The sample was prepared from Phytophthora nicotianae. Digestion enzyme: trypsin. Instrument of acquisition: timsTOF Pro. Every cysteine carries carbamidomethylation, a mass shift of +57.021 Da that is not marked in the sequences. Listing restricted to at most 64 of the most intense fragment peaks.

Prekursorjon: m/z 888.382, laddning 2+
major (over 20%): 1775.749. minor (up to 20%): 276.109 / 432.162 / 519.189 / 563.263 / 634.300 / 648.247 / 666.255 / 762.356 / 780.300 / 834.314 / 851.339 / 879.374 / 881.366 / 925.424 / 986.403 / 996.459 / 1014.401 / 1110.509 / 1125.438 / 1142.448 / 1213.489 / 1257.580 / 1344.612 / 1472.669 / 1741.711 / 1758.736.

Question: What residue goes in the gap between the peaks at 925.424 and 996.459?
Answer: The separation is 71.035, consistent with alanine (A) at residue mass 71.037.

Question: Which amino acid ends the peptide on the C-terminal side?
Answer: Arginine, R.

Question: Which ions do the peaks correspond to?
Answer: 563.26 (y4), 634.30 (y5 +A), 762.36 (y6 +Q), 925.42 (y7 +Y), 996.46 (y8 +A), 1110.51 (y9 +N), 1257.58 (y10 +F), 1344.61 (y11 +S), 1472.67 (y12 +Q), 432.16 (b3 +CE(+14.02)Q), 519.19 (b4 +S), 666.26 (b5 +F), 780.30 (b6 +N), 851.34 (b7 +A), 1014.40 (b8 +Y), 1142.45 (b9 +Q), 1213.49 (b10 +A), 648.25 (b5-H2O), 834.31 (b7-NH3), 1125.44 (b9-NH3), 986.40 (a8), 879.37 (p-H2O²⁺), 1775.75 (p)

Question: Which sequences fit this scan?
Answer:
1. CE(+14.02)QSFNAYQACLDR, probability 90%

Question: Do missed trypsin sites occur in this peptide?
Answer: None present.

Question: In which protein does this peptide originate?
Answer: Cytochrome b-c1 complex subunit 6 (AM587_10015410, A0A0W8CPK4), residues 21 to 34; the same sequence is also encoded elsewhere (other genes: 1).